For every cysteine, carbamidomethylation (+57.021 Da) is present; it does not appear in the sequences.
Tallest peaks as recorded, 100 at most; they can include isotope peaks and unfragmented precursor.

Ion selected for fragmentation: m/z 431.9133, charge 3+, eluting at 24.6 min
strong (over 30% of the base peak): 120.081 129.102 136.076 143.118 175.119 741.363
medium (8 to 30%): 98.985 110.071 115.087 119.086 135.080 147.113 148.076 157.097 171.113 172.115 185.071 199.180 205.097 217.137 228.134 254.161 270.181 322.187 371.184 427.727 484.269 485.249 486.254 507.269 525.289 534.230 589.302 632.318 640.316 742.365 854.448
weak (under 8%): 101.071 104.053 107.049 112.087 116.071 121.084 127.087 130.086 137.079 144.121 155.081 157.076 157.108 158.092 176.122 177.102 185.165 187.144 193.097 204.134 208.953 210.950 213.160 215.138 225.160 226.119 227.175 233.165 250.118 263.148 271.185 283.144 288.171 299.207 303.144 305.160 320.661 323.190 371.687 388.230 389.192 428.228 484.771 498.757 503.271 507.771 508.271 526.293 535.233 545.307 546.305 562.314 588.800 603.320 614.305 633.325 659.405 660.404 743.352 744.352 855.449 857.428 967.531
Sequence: GLGVLITDHNVR
Confidence: 99%
Next best: none
Modified residues: none; Chemical formula: C56H96N18O17; Precursor error: -1.6 ppm; Backbone bonds with an ion: 9 of 11; Source protein: Lipopolysaccharide export system ATP-binding protein LptB (VSAL_I0499, B6EMA3); Residues: 187-198; Precursor neutral mass: 1292.718 Da; Residues the ladder does not order: G1-L2, N10-V11
Assignments: y1 (175.12), y3 (388.23), y4 (525.29), y4²⁺ (263.15), y5 (640.32), y5²⁺ (320.66), y6 (741.36), y6²⁺ (371.18), y7 (854.45), y7²⁺ (427.73), y8 (967.53), y8²⁺ (484.27), y10²⁺ (562.31), b2 (171.11), b3 (228.13), y1-H2O (157.11), y1-NH3 (158.09), a2 (143.12), int LGV (270.18), immonium H (110.07), immonium R-NH3 (112.09), a2 13C (144.12), y1 13C (176.12), int LGV 13C (271.19), y6²⁺ 13C (371.69), y7²⁺ 13C (428.23), y8²⁺ 13C (484.77), y4 13C (526.29), y6 13C (742.37), y7 13C (855.45)

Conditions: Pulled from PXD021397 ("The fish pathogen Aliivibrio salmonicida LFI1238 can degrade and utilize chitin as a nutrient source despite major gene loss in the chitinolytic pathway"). The specimen is from Aliivibrio salmonicida LFI1238. The proteins had been digested by trypsin. Mass spectrometer Q Exactive, fragmentation HCD.